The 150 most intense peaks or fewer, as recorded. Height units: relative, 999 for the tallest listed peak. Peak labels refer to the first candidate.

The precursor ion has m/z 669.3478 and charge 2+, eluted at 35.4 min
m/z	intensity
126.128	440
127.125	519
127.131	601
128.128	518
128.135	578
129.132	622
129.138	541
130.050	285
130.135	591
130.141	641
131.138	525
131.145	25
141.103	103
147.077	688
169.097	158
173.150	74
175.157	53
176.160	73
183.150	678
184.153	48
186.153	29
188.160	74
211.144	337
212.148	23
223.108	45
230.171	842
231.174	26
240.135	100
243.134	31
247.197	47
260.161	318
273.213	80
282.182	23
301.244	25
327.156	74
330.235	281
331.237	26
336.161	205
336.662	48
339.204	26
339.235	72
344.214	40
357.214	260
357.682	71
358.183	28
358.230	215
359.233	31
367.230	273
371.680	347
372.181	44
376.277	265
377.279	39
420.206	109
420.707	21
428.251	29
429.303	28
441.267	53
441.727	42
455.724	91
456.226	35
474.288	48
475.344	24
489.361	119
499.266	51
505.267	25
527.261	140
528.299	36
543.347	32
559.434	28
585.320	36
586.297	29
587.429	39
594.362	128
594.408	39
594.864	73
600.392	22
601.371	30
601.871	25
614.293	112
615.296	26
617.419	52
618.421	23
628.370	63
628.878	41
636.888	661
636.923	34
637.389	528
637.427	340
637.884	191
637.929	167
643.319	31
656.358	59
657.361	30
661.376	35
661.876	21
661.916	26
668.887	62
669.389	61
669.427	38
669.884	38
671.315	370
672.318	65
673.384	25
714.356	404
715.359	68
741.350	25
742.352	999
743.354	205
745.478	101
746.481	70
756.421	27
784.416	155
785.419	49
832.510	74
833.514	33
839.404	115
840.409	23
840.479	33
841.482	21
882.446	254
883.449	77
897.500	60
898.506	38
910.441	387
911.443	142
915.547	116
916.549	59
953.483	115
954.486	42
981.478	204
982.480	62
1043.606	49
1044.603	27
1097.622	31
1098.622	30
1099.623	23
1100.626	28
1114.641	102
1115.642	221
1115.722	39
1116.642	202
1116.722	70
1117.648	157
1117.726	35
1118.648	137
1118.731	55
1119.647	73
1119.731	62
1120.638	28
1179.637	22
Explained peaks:
ion	m/z
reporter ion	126.128
reporter ion	127.125
reporter ion	127.131
reporter ion	128.128
reporter ion	128.135
reporter ion	129.132
reporter ion	129.138
reporter ion	130.135
reporter ion	130.141
reporter ion	131.138
reporter ion	131.145
y1	147.077
cleaved tag	230.171
cleaved tag M+1	231.174
internal-APA	240.135
y2-17	243.134
y2	260.161
internal-APL	282.182
y3-18	339.204
a1	339.235
y3	357.214
b1	367.230
b5(2+)	371.680
b5(2+) M+1	372.181
b6(2+)	420.206
b6(2+) M+1	420.707
y4	428.251
b7(2+)	455.724
b7(2+) M+1	456.226
a2	499.266
b2	527.261
a3	586.297
b3	614.293
b3 M+1	615.296
a4	643.319
b4	671.315
b4 M+1	672.318
a5	714.356
a5 M+1	715.359
b5	742.352
b5 M+1	743.354
b6	839.404
b6 M+1	840.409
a7	882.446
a7 M+1	883.449
b7	910.441
b7 M+1	911.443
a8	953.483
a8 M+1	954.486
b8	981.478
b8 M+1	982.480
Best match: (+229.16)-HC(+57.02)SGAPAAPLQ [confident]
PTMs: a TMT 6/10/11-plex tag on the N-terminus and carbamidomethylation on C2; Chemical formula: C54[13C]4H93N16[15N]O17S; Calculated monoisotopic mass: 1336.6761 Da; Precursor error: +3.7 ppm; Share of listed intensity explained: 59%; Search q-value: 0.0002; Taxon: Mus musculus; Measured neutral mass: 1336.681 Da; Specificity: one end was not made by the enzyme

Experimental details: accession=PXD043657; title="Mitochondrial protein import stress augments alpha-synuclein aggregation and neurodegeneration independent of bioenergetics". Organism(s): Mus musculus. Sample details: material: spinal cord, Triton X-100 insoluble fraction; extract: 0.5% Triton X-100 insoluble fraction. The enzyme used for digestion was trypsin. Acquisition instrument: Orbitrap Fusion Lumos.